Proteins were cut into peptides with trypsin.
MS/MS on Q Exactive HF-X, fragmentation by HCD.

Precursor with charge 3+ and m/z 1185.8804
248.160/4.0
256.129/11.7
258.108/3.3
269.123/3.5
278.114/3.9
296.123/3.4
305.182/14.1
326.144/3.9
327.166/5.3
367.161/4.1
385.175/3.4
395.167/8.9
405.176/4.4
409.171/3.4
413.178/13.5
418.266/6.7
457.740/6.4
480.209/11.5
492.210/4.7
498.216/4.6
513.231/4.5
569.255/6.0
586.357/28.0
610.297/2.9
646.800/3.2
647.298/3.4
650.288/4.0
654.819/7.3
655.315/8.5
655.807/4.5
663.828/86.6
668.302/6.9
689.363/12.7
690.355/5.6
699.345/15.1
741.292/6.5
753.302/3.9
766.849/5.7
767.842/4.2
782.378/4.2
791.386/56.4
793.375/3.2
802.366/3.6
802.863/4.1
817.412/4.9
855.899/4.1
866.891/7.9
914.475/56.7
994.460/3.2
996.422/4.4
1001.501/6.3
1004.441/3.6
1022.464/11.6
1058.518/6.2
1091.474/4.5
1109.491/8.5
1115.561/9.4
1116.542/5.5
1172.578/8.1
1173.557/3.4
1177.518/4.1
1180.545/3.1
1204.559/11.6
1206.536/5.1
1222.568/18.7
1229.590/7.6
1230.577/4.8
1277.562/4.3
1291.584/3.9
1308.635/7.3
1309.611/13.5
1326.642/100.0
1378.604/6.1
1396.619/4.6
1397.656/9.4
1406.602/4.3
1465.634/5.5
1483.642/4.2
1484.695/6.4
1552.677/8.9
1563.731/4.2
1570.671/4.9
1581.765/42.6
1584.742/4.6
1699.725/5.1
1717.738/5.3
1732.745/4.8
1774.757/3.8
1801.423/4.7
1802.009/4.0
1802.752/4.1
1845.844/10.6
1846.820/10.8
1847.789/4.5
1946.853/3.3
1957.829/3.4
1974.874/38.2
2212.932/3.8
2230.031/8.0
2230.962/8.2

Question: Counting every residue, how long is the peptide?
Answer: Length: 39 residues.

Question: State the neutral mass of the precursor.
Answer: Take the m/z, subtract 1.00728, multiply what remains by 3, and you get 3554.619 Da.

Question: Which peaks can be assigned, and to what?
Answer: 248.160 y2; 305.182 y3; 418.266 y4; 586.357 y6; 689.363 y7; 817.412 y9; 914.475 y10; 457.740 y10^2; 1001.501 y11; 1058.518 y12; 1115.561 y13; 1172.578 y14; 1229.590 y15; 1326.642 y16; 663.828 y16^2; 699.345 y17^2; 1484.695 y18; 1581.765 y19; 791.386 y19^2; 855.899 y20^2; 498.216 b5; 569.255 b6; 1022.464 b10; 1109.491 b11; 1222.568 b12; 1309.611 b13; 655.315 b13^2; 1396.619 b14; 1483.642 b15; 1570.671 b16; 1717.738 b17; 1774.757 b18; 1845.844 b19; 1974.874 b20; 2230.031 b23; 1308.635 y16-18; 654.819 y16-18^2; 1563.731 y19-18; 782.378 y19-18^2; 409.171 b4-18; 480.209 b5-18; 1004.441 b10-18; 1091.474 b11-18; 1204.559 b12-18; 1291.584 b13-18; 646.800 b13-17^2; 1378.604 b14-18; 1465.634 b15-18; 1552.677 b16-18; 1699.725 b17-18; 1957.829 b20-17; 2212.932 b23-17; 994.460 a10; 256.129 int. PSA; 258.108 int. GAE; 269.123 int. PGGG; 326.144 int. PGGGG; 327.166 int. PSAA; 405.176 int. FGAE; 413.178 int. PGGGGS; 647.298 b13-17^2 13C

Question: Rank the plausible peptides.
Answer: {"[Acetyl]-AEPSAATQSHSISSSSFGAEPSAPGGGGSPGACPALGTK": "very high, 99%"}

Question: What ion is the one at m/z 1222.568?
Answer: It is b12 at m/z 1222.568: the first 12 residues (AEPSAATQSHSI), charge 1+.

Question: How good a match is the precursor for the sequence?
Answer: theoretical_mz=1185.8813; error=-0.7 ppm.